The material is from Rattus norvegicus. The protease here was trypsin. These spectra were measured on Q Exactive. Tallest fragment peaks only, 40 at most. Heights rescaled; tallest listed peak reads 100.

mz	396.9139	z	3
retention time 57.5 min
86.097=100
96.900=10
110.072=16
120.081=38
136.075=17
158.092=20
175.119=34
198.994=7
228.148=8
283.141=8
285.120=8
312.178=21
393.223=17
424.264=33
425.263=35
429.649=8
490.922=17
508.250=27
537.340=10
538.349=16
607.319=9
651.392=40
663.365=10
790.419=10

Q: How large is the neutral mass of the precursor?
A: The neutral mass is 1187.720 Da, from (m/z − 1.00728) × 3.

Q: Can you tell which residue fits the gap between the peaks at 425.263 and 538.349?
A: gap=113.086; residue=leucine or isoleucine (L/I); residue mass=113.084

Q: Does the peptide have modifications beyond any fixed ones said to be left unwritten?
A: The answer is no.

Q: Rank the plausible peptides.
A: ARPVINILHR (confidence 0.99)

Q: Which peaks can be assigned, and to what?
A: 175.119 [y1] | 312.178 [y2] | 425.263 [y3] | 538.349 [y4] | 228.148 [b2] | 424.264 [b4] | 537.340 [b5] | 651.392 [b6] | 158.092 [y1-NH3] | 86.097 [immonium L/I] | 110.072 [immonium H]

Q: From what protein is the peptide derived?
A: Integrin alpha 3 variant B (Itga3, I4DUB5), residues 462 to 471; the same sequence is also encoded elsewhere (other genes: 1).

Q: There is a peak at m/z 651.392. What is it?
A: mz=651.392; ion=b6; description=the first 6 residues (ARPVIN), charge 1+